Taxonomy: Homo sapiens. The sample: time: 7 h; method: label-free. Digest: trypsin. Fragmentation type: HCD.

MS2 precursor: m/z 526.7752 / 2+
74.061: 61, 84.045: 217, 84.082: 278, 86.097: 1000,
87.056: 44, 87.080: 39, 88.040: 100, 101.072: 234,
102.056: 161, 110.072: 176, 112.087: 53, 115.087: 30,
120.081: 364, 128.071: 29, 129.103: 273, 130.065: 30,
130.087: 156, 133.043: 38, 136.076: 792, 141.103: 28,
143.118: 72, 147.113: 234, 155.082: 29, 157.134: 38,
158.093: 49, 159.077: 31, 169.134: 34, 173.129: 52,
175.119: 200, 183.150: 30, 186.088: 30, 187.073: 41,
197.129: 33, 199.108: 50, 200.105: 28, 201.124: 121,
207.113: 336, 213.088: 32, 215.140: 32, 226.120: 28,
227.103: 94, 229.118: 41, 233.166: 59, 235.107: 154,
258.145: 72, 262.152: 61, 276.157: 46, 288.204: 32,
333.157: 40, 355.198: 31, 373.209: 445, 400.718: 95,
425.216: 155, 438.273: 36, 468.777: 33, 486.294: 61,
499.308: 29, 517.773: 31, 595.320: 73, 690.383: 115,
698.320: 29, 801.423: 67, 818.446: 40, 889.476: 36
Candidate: YAQGFLPEK (confidence 0.99)
Modifications: none | Theoretical neutral mass: 1051.5338 Da | Backbone bonds with an ion: 7 of 8 | Source protein: Polyhomeotic-like protein 2 (PHC2, Q8IXK0) | Protein positions: 601-609 | Measured neutral mass: 1051.536 Da
Fragment matches:
ion	m/z
y1	147.113
y2	276.157
y3	373.209
y4	486.294
y6	690.383
y7	818.446
y8	889.476
b2	235.107
y1-H2O	129.103
y1-NH3	130.087
y2-H2O	258.145
y3-H2O	355.198
y7-NH3	801.423
y7-H2O^2	400.718
a2	207.113
precursor-H2O^2	517.773
internal-QG-CO	158.093
internal-QG	186.088
internal-PE-CO	199.108
internal-AQ	200.105
internal-PE	227.103
internal-QGF	333.157
E-H2O immonium	84.045
K-NH3 immonium	84.082
L/I immonium	86.097
Q immonium	101.072
E immonium	102.056
F immonium	120.081
Y immonium	136.076